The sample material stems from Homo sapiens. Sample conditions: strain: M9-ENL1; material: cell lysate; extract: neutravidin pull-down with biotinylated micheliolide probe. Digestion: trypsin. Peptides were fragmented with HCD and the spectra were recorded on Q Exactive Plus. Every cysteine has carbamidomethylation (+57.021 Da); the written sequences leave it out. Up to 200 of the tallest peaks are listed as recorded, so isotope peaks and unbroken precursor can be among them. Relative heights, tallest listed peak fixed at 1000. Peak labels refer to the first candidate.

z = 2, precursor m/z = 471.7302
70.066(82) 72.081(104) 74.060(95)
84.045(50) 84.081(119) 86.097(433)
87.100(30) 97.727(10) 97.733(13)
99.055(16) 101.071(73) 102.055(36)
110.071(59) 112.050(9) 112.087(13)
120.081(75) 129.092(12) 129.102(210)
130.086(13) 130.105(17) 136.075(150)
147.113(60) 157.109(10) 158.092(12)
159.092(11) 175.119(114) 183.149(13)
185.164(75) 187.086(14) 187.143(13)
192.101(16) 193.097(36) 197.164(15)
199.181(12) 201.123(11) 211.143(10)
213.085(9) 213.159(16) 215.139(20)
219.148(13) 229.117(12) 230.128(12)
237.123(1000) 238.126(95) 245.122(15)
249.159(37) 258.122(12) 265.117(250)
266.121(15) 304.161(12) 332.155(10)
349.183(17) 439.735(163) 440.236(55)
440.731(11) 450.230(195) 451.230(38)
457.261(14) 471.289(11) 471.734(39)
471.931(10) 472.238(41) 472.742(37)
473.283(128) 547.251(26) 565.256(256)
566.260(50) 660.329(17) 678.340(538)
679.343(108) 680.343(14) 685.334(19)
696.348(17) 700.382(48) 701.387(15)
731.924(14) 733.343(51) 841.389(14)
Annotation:
  175.119 y1 +R
  349.183 y3 +SS
  450.230 y4 +T
  565.256 y5 +D
  678.340 y6 +L
  265.117 b2 +TY
  157.109 y1-H2O
  158.092 y1-NH3
  245.122 y2-NH3
  332.155 y3-NH3
  547.251 y5-H2O
  660.329 y6-H2O
  74.060 a1
  237.123 a2
  201.123 int LD-CO
  229.117 int LD
  86.097 immonium L/I
  112.087 immonium R-NH3
  136.075 immonium Y
  87.100 immonium L/I 13C
  238.126 a2 13C
  266.121 b2 13C
  451.230 y4 13C
  566.260 y5 13C
  679.343 y6 13C
  680.343 y6 13C2
Candidates:
1. TYLDTSSR, probability 99%
Matched intensity: 64%; Backbone bonds with an ion: 5 of 7; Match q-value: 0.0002; From protein: Dedicator of cytokinesis protein 2 (DOCK2, Q92608); Taxon: Homo sapiens; Measured neutral mass: 941.446 Da; Order not fixed by the main ion series: T1-Y2